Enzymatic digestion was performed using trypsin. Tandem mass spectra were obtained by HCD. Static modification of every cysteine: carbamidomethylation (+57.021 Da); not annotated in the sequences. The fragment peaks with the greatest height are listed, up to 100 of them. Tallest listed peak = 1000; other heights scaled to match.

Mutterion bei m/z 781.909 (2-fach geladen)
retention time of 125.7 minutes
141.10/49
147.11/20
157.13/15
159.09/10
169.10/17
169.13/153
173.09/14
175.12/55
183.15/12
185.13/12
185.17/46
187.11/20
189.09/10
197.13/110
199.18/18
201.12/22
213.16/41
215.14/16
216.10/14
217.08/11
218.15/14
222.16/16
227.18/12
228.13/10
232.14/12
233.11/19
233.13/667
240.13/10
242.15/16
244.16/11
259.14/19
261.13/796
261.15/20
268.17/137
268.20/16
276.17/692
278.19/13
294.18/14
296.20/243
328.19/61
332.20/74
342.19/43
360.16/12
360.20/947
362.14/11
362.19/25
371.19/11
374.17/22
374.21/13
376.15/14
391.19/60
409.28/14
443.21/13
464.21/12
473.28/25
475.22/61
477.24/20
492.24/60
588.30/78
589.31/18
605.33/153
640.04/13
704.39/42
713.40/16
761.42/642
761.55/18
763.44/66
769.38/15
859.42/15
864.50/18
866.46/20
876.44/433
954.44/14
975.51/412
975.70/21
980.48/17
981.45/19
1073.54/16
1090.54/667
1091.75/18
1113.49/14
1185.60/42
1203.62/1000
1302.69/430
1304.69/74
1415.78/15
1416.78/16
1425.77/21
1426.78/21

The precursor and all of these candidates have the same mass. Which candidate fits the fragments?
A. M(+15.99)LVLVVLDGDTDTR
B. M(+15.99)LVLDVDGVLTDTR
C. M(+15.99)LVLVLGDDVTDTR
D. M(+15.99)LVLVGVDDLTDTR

Choose B, M(+15.99)LVLDVDGVLTDTR. Match counts for b and y ions: 11 for A, 18 for B, 11 for C and 12 for D.

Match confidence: very strong, 99%
Peaks accounted for:
* 1203.62 = y11
* 360.20 = b3
* 261.13 = b2
* 276.17 = y2
* 233.13 = a2
* 1090.54 = y10
* 761.42 = y7
* 876.44 = y8
* 1302.69 = y12
* 975.51 = y9
* 296.20 = b3-CH4SO
* 605.33 = y5
* 197.13 = b2-CH4SO
* 588.30 = b5
* 332.20 = a3
* 328.19 = internal VLD
* 391.19 = y3
* 492.24 = y4
* 175.12 = y1
* 185.17 = internal LV-CO
* 342.19 = b3-H2O
* 1185.60 = y11-H2O
* 704.39 = y6
* 213.16 = internal LV
* 473.28 = b4
* 374.17 = y3-NH3
* 259.14 = y2-NH3
* 1416.78 = y13 M+1
* 215.14 = internal LT
* 1415.78 = y13
* 859.42 = b8
* 409.28 = b4-CH4SO
* 443.21 = internal LDVD
* 371.19 = internal VDGV
* 217.08 = internal TD
* 189.09 = internal TD-CO